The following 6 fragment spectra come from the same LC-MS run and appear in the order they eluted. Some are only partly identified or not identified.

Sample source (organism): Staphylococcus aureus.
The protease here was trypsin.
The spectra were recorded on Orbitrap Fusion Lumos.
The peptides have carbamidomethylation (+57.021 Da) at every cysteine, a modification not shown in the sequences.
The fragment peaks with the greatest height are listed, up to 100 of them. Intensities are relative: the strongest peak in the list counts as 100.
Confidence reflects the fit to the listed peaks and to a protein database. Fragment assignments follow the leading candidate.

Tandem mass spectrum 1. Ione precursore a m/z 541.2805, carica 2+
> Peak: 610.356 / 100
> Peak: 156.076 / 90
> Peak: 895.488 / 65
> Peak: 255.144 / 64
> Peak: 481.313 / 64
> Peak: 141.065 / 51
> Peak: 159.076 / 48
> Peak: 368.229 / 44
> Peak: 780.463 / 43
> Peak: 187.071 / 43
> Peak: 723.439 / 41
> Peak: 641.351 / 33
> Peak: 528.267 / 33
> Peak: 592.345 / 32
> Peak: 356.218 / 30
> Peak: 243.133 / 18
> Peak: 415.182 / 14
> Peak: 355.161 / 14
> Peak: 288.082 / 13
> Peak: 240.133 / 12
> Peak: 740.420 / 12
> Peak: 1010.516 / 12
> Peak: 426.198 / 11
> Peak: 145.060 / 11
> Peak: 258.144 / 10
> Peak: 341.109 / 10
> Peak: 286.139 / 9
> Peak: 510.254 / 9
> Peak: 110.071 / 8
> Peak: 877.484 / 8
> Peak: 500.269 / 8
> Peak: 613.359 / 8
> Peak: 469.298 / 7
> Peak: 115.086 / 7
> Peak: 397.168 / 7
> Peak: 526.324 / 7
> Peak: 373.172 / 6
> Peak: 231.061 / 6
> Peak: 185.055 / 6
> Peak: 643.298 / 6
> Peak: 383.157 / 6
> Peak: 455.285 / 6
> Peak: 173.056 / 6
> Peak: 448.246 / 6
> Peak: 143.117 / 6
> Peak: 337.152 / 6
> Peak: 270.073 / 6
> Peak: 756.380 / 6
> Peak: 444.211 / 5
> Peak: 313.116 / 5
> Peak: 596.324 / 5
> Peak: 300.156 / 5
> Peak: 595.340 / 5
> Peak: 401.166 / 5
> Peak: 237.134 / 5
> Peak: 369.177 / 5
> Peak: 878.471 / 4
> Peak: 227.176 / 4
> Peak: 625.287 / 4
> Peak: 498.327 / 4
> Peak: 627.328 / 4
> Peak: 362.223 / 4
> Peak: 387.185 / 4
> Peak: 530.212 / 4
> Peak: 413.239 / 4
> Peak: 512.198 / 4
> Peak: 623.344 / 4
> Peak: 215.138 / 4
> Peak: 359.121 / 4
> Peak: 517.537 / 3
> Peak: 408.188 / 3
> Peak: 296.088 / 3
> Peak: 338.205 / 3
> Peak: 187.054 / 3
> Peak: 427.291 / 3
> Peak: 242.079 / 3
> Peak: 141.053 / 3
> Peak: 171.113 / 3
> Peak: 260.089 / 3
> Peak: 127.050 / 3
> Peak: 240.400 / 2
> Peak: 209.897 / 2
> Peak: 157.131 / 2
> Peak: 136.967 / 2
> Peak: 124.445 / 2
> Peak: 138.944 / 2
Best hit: unknown

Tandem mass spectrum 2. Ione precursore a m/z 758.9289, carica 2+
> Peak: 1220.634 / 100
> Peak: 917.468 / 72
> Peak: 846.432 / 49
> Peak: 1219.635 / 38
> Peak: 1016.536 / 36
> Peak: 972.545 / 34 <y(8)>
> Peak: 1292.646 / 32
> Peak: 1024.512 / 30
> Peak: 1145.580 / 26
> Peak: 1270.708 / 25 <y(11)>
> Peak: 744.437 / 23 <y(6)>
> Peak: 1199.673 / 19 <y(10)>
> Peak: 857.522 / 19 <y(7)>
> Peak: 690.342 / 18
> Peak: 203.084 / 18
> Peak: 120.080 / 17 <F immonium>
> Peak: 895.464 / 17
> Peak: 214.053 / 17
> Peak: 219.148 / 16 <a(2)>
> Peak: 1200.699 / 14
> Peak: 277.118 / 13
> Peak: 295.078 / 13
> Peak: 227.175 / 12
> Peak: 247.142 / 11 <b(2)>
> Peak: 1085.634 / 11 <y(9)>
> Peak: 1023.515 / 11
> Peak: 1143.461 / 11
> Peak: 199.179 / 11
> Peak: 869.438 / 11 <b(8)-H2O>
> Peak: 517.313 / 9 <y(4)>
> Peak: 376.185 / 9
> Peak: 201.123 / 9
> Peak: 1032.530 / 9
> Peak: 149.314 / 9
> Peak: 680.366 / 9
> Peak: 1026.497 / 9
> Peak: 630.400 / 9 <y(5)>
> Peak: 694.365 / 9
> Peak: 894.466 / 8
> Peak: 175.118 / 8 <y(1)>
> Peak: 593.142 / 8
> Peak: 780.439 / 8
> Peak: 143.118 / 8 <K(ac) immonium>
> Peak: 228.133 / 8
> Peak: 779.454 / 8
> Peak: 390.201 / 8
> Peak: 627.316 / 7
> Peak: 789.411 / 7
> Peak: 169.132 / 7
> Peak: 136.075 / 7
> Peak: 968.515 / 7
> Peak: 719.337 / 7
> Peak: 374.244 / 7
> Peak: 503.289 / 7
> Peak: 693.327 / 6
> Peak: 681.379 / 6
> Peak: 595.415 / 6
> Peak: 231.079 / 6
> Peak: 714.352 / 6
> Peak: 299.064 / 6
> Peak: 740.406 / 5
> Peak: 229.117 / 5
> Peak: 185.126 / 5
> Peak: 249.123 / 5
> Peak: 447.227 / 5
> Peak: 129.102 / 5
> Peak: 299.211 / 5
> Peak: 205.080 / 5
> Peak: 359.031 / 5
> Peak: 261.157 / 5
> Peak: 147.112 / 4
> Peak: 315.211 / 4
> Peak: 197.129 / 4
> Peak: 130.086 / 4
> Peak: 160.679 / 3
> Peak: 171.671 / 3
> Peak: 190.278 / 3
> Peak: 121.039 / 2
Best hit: VFANLDLNITK(+42.01)AR
Estimated confidence: 0.90
Alternatives: -

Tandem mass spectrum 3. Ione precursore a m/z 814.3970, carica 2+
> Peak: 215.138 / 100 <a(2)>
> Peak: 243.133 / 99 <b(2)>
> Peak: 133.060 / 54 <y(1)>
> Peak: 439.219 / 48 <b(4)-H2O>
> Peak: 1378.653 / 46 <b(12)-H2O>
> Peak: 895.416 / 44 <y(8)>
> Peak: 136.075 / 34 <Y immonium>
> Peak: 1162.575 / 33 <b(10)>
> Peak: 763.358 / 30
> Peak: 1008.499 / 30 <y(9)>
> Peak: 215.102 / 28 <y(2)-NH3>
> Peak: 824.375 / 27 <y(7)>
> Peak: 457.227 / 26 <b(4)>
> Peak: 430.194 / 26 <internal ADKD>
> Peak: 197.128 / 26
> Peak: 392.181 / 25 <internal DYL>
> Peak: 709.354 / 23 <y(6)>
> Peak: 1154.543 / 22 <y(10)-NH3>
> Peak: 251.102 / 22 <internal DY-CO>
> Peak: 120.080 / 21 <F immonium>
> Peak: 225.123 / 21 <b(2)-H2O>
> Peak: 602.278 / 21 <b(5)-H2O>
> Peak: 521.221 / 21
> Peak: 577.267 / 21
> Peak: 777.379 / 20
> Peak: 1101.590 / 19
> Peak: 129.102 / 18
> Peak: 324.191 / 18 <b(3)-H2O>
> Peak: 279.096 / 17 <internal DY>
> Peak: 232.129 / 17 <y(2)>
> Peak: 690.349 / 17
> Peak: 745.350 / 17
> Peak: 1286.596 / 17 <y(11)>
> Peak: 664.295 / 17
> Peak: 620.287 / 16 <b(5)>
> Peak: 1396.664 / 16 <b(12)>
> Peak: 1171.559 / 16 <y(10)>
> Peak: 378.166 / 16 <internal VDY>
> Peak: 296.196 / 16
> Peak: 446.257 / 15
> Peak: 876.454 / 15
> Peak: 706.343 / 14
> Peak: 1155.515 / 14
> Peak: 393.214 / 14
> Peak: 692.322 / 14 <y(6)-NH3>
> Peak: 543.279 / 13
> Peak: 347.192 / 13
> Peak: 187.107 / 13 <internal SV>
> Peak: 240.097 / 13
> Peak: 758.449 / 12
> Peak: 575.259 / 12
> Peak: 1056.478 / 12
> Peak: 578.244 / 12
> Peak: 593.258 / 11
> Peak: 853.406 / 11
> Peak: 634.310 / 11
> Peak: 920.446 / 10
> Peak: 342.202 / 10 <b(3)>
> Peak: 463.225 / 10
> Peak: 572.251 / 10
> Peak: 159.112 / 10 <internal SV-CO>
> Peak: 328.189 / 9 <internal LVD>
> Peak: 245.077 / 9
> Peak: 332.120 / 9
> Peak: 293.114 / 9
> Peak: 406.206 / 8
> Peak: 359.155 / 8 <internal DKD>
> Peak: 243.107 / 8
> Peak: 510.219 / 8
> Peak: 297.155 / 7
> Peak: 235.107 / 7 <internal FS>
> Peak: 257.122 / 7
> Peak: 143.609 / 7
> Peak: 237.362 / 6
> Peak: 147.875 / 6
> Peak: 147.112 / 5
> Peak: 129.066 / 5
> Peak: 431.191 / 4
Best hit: ELVDYLADKDFSVN
Estimated confidence: 0.99
Alternatives: -

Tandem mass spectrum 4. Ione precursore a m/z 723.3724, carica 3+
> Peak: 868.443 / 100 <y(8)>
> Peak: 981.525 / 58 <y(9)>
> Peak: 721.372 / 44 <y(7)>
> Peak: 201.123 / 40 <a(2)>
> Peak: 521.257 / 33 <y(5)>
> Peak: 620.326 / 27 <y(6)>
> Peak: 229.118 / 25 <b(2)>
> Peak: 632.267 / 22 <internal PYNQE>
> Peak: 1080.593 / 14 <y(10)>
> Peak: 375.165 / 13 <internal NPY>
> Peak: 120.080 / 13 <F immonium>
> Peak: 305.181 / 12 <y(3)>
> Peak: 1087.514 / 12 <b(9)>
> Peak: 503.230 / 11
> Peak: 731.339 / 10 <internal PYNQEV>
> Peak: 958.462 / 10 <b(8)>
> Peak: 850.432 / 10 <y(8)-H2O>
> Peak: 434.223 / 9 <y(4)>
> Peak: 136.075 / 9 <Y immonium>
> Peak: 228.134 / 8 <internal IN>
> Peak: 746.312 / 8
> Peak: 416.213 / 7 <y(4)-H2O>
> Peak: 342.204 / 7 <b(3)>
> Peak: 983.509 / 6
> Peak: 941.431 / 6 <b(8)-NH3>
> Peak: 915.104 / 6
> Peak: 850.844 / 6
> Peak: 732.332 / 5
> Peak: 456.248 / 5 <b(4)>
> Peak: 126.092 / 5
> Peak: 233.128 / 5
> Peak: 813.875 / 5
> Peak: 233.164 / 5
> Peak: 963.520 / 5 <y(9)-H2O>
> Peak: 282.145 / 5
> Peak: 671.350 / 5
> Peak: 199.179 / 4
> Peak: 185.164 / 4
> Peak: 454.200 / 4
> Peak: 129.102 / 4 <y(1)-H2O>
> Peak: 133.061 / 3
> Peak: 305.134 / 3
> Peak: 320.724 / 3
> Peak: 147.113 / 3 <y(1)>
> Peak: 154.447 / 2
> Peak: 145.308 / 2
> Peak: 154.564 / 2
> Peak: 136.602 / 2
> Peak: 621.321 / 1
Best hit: DIINPYNQEVIFTVSEGTK via the M+1 peak
Estimated confidence: 0.99
Alternatives: -

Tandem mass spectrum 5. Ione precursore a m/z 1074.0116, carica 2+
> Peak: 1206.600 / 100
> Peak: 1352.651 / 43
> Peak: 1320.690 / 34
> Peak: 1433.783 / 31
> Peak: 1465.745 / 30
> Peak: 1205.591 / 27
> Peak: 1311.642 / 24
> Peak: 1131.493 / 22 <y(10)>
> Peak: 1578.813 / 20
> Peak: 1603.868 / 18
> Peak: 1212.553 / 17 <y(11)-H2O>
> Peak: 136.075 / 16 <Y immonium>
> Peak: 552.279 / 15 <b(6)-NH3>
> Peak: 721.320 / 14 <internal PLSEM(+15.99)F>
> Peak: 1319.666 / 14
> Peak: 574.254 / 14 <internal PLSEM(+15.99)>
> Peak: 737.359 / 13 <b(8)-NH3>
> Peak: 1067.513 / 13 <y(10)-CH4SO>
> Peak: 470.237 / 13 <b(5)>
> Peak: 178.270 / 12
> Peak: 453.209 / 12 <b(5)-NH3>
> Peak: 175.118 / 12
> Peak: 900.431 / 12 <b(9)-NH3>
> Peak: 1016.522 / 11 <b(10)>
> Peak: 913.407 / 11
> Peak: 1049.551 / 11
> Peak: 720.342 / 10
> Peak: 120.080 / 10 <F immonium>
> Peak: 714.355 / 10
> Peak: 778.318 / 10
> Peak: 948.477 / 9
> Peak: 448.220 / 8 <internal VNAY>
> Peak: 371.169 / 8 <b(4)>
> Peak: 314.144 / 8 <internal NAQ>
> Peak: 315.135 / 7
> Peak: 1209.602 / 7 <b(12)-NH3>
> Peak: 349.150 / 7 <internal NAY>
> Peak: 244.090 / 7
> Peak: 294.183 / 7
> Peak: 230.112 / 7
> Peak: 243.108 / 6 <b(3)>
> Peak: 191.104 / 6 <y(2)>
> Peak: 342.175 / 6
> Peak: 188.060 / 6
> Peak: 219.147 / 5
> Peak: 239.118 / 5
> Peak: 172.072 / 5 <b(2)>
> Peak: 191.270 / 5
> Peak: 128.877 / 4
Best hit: GNAQVVNAYVPLSEM(+15.99)FGYAT
Estimated confidence: 0.90
Alternatives: -

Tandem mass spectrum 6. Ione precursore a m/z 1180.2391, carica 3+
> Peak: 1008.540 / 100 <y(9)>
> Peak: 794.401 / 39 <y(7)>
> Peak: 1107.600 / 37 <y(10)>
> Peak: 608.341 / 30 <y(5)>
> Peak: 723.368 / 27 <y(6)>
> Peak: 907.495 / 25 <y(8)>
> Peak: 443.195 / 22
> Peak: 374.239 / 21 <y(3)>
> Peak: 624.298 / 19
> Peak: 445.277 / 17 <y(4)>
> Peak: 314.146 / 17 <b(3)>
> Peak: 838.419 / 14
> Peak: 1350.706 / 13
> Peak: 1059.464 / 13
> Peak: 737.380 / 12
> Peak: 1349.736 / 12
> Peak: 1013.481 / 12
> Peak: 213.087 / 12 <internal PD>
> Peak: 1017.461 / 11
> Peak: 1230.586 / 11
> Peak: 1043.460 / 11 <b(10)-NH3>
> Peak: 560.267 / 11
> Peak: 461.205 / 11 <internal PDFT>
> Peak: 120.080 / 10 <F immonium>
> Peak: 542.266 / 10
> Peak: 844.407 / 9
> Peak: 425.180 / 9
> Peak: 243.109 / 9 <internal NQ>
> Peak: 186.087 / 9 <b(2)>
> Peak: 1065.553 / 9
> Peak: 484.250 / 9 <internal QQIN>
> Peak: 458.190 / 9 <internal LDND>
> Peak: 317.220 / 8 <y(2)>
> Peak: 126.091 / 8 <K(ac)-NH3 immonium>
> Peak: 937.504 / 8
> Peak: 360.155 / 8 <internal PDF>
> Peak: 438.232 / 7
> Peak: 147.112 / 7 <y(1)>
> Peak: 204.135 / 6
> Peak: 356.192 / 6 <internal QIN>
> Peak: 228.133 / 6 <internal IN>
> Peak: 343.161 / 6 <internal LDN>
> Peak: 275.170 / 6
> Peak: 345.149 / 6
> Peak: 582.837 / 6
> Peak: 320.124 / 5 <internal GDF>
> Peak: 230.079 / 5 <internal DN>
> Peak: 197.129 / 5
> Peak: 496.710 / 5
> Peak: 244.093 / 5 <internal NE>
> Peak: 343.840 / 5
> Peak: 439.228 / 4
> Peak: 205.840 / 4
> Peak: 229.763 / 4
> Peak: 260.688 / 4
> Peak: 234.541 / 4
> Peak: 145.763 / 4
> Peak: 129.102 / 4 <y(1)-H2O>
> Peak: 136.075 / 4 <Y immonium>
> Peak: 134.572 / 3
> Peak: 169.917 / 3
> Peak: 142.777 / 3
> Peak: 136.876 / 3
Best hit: GQQINEGDFAPDFTVLDNDLNQVTLADYAGK(+42.01)K
Estimated confidence: 0.35
Alternatives: -